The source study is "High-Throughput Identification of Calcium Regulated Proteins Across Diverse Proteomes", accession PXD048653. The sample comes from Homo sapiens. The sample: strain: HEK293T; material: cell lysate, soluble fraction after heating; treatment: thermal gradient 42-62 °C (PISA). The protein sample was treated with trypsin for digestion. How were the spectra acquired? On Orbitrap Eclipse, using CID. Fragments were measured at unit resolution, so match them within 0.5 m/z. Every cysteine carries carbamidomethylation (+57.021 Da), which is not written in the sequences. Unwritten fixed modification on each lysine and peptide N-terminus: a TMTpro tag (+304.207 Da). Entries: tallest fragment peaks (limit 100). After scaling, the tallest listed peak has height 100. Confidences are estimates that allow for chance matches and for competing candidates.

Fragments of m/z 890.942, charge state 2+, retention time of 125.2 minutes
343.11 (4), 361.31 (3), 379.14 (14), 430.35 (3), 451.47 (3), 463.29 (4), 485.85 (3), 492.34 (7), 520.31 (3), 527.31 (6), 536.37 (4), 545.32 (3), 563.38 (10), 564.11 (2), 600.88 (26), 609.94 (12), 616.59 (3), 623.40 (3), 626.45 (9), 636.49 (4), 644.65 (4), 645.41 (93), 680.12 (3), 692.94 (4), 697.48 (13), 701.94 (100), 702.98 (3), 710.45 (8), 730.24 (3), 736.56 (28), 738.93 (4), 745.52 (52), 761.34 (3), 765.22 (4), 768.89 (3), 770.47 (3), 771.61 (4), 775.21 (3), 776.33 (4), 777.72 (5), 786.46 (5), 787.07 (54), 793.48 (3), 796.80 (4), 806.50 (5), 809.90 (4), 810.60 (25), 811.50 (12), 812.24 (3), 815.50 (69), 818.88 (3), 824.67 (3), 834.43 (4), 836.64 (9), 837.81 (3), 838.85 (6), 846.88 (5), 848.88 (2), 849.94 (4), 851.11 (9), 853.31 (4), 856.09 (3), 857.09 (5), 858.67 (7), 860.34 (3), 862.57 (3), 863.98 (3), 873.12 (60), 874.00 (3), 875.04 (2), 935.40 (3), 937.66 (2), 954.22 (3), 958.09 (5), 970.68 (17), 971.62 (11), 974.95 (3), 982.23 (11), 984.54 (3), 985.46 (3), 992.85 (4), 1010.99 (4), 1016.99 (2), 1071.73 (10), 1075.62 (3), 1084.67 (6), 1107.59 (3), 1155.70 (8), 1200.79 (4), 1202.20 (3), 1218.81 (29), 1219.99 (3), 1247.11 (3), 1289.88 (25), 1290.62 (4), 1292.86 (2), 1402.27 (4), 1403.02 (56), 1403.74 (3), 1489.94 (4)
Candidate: SAYALCTFALSTGD
Confidence in the match: near certain
Mods: only the fixed ones
Intensity explained: 25%
Bond coverage: 10 of 13
Species: Homo sapiens
Peptide ends: one end was not made by the enzyme
Interpreted peaks: 379.14 is y4, 492.34 is y5, 563.38 is y6, 710.45 is y7, 1084.67 is y10, 1155.70 is y11, 463.29 is b2, 626.45 is b3, 697.48 is b4, 810.60 is b5, 970.68 is b6, 1071.73 is b7, 1218.81 is b8, 1289.88 is b9, 1403.02 is b10, 1489.94 is b11, 361.31 is y4-H2O, 1200.79 is b8-H2O, 1219.99 is b8 M+1